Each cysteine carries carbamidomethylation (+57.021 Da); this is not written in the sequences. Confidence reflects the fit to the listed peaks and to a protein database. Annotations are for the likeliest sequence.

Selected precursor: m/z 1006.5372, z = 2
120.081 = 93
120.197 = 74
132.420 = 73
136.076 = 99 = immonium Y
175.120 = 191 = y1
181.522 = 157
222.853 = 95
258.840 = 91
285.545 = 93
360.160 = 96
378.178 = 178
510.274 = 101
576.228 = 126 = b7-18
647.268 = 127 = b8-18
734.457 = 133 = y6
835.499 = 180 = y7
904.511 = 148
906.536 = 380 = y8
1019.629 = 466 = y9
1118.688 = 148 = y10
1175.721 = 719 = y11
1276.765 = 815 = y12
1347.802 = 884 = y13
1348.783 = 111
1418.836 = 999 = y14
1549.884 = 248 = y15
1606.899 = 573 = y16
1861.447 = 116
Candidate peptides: {"GAGGYGMAATGVIATLYGLLR": "very high"}
Modified residues: none
Precursor mass error: +1.9 ppm
Bond coverage: 12 of 20
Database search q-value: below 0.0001
Source protein: Transmembrane protein (TGME49_258870, S8F787)
Residues: 851-871
Organism: Toxoplasma gondii
Observed mass: 2011.060 Da
Residues whose order the peaks leave open: G1-Y5, L16-L20

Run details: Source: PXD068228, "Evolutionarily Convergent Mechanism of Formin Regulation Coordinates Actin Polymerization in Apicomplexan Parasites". organism=Toxoplasma gondii ME49. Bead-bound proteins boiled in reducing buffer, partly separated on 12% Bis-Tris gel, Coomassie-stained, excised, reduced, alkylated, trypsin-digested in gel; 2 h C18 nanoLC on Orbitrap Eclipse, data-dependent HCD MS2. Sample conditions: strain: ME49; extract: in-gel tryptic digest. Proteins were digested with trypsin. Acquisition instrument: Orbitrap Eclipse.